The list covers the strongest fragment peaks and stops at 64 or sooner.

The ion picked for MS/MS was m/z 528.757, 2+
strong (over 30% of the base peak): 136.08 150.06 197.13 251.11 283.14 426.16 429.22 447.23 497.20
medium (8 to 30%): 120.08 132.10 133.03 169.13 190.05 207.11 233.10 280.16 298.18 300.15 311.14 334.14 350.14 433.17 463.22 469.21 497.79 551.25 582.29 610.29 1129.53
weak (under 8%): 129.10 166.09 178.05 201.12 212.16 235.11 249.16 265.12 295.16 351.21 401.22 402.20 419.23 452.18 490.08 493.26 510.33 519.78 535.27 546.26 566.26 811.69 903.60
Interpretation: YFDAIPVTM (0.99)
Chemical formula: C50H73N9O14S | Theoretical neutral mass: 1055.4998 Da | Bonds covered: 6 of 8 | Organism: Homo sapiens | Precursor neutral mass: 1055.499 Da | Order not shown by the fragments: Y1-F2, P6-V7
Peak annotations: 136.08: Y immonium, 150.06: y1, 169.13: internal-PV-CO, 197.13: internal-PV, 201.12: internal-VT, 233.10: y2-H2O, 251.11: y2, 280.16: internal-PVT-H2O, 283.14: a2, 298.18: internal-PVT, 300.15: internal-DAI, 311.14: b2, 334.14: internal-FDA, 426.16: b3, 429.22: y4-H2O, 447.23: y4, 469.21: a4, 497.20: b4, 582.29: a5, 610.29: b5

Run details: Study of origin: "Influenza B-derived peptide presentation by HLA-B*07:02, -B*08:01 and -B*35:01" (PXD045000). The material is from Homo sapiens. Protease treatment was omitted before the peptides were measured. Tandem mass spectra were obtained on Q Exactive.